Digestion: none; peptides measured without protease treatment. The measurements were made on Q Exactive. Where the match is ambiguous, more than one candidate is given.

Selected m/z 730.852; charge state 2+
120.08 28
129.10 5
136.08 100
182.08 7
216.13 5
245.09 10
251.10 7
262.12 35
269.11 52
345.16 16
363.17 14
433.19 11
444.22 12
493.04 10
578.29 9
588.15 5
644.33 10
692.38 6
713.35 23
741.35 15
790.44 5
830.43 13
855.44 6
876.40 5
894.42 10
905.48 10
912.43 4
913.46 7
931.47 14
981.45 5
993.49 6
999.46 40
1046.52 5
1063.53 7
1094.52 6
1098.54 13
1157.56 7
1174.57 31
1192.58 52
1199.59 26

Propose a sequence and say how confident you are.
FNTVSKLDTGEYS
ID confidence: confident, 99%

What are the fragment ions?
136.08 is Y immonium | 269.11 is y2+ | 1192.58 is b11+ | 999.46 is y9+ | 262.12 is b2+ | 1174.57 is b11-H2O+ | 120.08 is F immonium | 1199.59 is y11+ | 345.16 is b3-H2O+ | 363.17 is b3+ | 1098.54 is y10+ | 444.22 is b4-H2O+ | 894.42 is y8-H2O+ | 905.48 is b8+ | 245.09 is b2-NH3+ | 251.10 is y2-H2O+ | 1063.53 is b10+ | 981.45 is y9-H2O+ | 1046.52 is b10-NH3+ | 790.44 is b7+ | 216.13 is SK internal | 912.43 is y8+

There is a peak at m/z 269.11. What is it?
m/z: 269.11 | Ion: y2+ | Description: the last 2 residues (YS), charge 1+